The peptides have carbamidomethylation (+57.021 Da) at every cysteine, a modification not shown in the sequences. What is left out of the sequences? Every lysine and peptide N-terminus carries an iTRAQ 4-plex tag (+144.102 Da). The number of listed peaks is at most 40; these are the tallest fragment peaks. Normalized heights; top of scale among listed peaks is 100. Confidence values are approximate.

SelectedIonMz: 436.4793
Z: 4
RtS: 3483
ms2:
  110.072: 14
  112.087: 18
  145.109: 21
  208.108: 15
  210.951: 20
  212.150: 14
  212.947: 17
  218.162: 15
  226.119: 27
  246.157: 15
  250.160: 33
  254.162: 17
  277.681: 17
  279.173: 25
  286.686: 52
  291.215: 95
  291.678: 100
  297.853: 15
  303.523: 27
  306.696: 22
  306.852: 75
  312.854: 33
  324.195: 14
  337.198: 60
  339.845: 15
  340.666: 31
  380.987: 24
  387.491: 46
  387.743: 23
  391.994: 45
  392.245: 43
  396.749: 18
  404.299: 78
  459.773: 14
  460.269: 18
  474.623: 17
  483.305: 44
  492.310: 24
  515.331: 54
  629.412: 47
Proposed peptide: TPRT[Phospho]PRT[Phospho]PQLK (0.99)
Modified residues: phosphorylation on T4 and phosphorylation on T7 | Chemical formula: C64[13C]6H125N21[15N]2O24P2 | Monoisotopic mass: 1741.8885 Da | Intensity explained: 47% | Backbone bonds with an ion: 6 of 10 | Organism: Mus musculus | Stretches of unproven order: P2-R3, P5-T7, P8-Q9
Fragment ions: 291.215 [y(1)], 404.299 [y(2)], 629.412 [y(4)], 246.157 [b(1)], 250.160 [b(3)^2], 340.666 [b(4)^2], 515.331 [y(3)-NH3], 306.696 [y(4)-NH3^2], 483.305 [y(7)-H3PO4^2], 291.678 [b(4)-H3PO4^2], 218.162 [a(1)], 226.119 [int PQ], 254.162 [int PR], 112.087 [Imm-R-NH3], 145.109 [whole tag]

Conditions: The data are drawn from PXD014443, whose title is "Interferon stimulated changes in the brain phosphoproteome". Species: Mus musculus. Conditions of this sample: material: primary astrocytes; extract: singly phosphorylated peptides; fraction: 2. Proteolysis: trypsin. Spectra were acquired on Q Exactive.